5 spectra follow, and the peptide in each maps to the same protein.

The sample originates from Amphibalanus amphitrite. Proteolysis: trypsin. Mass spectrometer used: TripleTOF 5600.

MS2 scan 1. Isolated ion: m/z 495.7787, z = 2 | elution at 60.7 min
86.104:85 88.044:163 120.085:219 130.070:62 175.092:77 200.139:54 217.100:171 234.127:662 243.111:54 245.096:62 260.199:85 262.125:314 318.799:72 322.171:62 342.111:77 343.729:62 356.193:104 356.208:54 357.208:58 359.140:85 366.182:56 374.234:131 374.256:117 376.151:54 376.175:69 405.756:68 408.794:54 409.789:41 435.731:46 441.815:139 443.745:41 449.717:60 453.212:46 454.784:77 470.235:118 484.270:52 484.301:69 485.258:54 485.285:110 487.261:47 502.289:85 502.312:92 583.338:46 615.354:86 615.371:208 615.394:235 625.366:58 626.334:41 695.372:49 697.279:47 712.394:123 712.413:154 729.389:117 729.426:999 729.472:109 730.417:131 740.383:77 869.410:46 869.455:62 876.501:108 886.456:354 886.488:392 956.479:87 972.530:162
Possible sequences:
* NFNLQNLK (prob. 99%)
Identified fragments: {"a2": 234.127, "b2-NH3": 245.096, "y2": 260.199, "b2": 262.125, "internal-NLQ": 356.193, "y3-NH3": 357.208, "b3-NH3": 359.140, "y3": 374.234, "b3": 376.151, "internal-NLQN": 470.235, "y4-NH3": 485.285, "p-NH3 2+": 487.261, "y4": 502.289, "y5": 615.371, "y6-NH3": 712.394, "y6": 729.426, "y6 iso1": 730.417, "y7": 876.501}

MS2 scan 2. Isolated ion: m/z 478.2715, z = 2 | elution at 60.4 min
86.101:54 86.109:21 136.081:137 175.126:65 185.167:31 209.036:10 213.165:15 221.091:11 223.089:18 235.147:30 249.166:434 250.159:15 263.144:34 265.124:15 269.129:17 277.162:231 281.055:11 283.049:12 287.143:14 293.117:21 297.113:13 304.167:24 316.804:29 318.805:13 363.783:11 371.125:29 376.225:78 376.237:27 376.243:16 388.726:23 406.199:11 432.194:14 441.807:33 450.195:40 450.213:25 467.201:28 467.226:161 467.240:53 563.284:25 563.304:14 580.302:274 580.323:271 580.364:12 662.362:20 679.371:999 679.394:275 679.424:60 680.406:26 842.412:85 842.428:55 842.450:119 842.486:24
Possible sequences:
* LYVLYER (prob. 99%)
Identified fragments: {"y1": 175.126, "internal-VL-CO": 185.167, "internal-VL": 213.165, "internal-YV-CO": 235.147, "a2": 249.166, "internal-YV": 263.144, "internal-YE-CO": 265.124, "b2": 277.162, "y2-NH3": 287.143, "internal-YE": 293.117, "y2": 304.167, "b3": 376.225, "internal-LYE": 406.199, "y3-NH3": 450.195, "y3": 467.226, "y4-NH3": 563.284, "y4": 580.302, "y5-NH3": 662.362, "y5": 679.371, "y6": 842.450}

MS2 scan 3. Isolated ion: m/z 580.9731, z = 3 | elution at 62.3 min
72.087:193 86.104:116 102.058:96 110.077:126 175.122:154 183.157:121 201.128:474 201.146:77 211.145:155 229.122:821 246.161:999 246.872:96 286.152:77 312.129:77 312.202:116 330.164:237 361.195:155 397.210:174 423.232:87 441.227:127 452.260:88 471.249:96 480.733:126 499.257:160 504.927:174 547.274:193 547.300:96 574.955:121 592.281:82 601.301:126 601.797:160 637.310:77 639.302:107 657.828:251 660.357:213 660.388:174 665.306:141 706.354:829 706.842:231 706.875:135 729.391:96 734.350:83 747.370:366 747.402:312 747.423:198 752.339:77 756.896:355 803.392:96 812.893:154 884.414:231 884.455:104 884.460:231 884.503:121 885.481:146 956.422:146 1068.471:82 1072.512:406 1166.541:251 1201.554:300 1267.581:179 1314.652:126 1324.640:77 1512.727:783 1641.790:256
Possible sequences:
* VETPIEGMHSISVDAR (prob. 99%)
Identified fragments: {"imm(E)": 102.058, "y1": 175.122, "a2": 201.128, "internal-PI": 211.145, "b2": 229.122, "y2": 246.161, "b3": 330.164, "y3": 361.195, "internal-PIEG": 397.210, "y9-H2O 2+": 499.257, "y14 3+": 504.927, "y5": 547.274, "p-H2O 3+": 574.955, "y11-H2O 2+": 592.281, "y11 2+": 601.301, "y11 2+ iso1": 601.797, "y12 2+": 657.828, "y6": 660.357, "internal-PIEGMH": 665.306, "y13 2+": 706.354, "y7-H2O": 729.391, "y7": 747.402, "y14 2+": 756.896, "y15-NH3 2+": 812.893, "y8": 884.460, "y10": 1072.512, "y11": 1201.554, "y12": 1314.652, "y14": 1512.727, "y15": 1641.790}

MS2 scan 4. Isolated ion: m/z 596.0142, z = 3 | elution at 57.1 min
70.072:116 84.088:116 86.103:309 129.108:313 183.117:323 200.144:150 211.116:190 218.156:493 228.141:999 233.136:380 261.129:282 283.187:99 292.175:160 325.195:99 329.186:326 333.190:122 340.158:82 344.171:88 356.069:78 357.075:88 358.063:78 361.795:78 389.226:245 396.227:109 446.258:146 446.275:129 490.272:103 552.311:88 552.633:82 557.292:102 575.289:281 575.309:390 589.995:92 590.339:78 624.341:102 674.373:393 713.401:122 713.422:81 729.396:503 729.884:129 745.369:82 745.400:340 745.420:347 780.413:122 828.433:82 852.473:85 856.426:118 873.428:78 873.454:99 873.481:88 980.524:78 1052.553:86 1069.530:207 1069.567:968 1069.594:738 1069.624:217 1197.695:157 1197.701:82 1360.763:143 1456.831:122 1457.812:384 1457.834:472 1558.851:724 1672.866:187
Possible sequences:
* LNTPYKPVQAVELDAK (prob. 99%)
Identified fragments: {"a2": 200.144, "y2": 218.156, "b2": 228.141, "internal-PY": 261.129, "b3": 329.186, "internal-PYK": 389.226, "internal-PVQA": 396.227, "y4": 446.258, "internal-TPYK": 490.272, "y5-H2O": 557.292, "y5": 575.309, "p-H2O 3+": 589.995, "p-NH3 3+": 590.339, "internal-PVQAVE": 624.341, "y6": 674.373, "internal-PYKPVQ": 713.401, "y13 2+": 729.396, "y7": 745.400, "y15-NH3 2+": 828.433, "y8-NH3": 856.426, "y8": 873.454, "y10-NH3": 1052.553, "y10": 1069.594, "y11": 1197.695, "y12": 1360.763, "y13": 1457.812, "y14": 1558.851, "y15": 1672.866}

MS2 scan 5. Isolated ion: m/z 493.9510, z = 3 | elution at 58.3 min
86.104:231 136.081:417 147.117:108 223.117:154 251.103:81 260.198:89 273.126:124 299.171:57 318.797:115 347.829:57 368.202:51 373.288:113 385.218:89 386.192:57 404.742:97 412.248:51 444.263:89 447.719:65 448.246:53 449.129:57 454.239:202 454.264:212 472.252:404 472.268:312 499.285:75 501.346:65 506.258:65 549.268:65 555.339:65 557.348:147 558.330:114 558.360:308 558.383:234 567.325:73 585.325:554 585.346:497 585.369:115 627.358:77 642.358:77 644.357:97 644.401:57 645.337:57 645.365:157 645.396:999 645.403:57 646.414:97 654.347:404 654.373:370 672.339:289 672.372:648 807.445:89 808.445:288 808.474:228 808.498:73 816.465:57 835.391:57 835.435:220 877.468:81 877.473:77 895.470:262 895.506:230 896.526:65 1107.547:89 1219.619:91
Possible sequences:
* REVSLSYSGQLLK (prob. 99%)
Identified fragments: {"y1": 147.117, "internal-SY": 251.103, "y2": 260.198, "internal-GQL": 299.171, "b3-NH3": 368.202, "y3": 373.288, "b3": 385.218, "y7 2+": 404.742, "a4": 444.263, "y8 2+": 448.246, "b4-H2O": 454.239, "b4": 472.252, "y4": 501.346, "a5": 557.348, "y5": 558.360, "b5-H2O": 567.325, "b5": 585.346, "y6-H2O": 627.358, "y6": 645.396, "b6-H2O": 654.347, "b6": 672.372, "a7": 807.445, "y7": 808.445, "b7": 835.435, "y8-H2O": 877.473, "y8": 895.506, "b10": 1107.547}

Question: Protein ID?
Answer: Apolipophorin (APLP_1, A0A6A4WKX6).